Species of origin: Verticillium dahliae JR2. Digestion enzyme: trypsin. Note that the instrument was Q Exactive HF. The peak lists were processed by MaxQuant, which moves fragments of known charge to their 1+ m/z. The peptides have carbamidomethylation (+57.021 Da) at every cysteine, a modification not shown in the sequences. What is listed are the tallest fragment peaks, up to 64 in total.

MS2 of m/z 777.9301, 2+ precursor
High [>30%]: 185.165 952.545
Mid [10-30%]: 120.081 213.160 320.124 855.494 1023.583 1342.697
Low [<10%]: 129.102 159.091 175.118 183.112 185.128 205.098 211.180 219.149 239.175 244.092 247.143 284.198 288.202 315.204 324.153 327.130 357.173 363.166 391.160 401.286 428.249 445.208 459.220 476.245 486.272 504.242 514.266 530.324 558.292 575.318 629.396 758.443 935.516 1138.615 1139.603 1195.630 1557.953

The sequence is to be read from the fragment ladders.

The precursor at m/z 777.9301 with charge 2+ has a neutral mass of 1553.846 Da.

y series, C-terminal end first, starting from the mass of water plus a proton (19.018):
y1 175.118: +156.100 = R
y2 288.202: +113.084 = L/I
y3 401.286: +113.084 = L/I
y4 530.324: +129.038 = E
y5 629.396: +99.072 = V
y6 758.443: +129.047 = E
y7 855.494: +97.051 = P
y8 952.545: +97.051 = P
y9 1023.583: +71.038 = A
y10 1138.615: +115.032 = D
y11 1195.630: +57.015 = G
y12 1342.697: +147.067 = F
End of the y ladder to MH+: 212.16 = a gap, perhaps L/I + V

Putting the steps together: <212.16>FGDAPPEVELLR. This is not a full sequence. Read L as L or I.

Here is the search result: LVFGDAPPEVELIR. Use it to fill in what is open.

The gap of 212.16 is LV, calculated 212.152.
Its calculated mass is 1553.845 Da, and the precursor gives 1553.846.

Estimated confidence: 99%
Ions assigned: imm(F) = 120.08, y1 = 175.12, a2 = 185.17, int. FG = 205.10, b2 = 213.16, int. VF-CO = 219.15, int. GDA = 244.09, int. VF = 247.14, y2 = 288.20, int. FGD = 320.12, int. PPE = 324.15, int. FGDA = 391.16, y3 = 401.29, y7++ = 428.25, b5-H2O = 514.27, y4 = 530.32, y5 = 629.40, y6 = 758.44, y7 = 855.49, y8-NH3 = 935.52, y8 = 952.55, y9 = 1023.58, y10 = 1138.62, y11 = 1195.63, y12 = 1342.70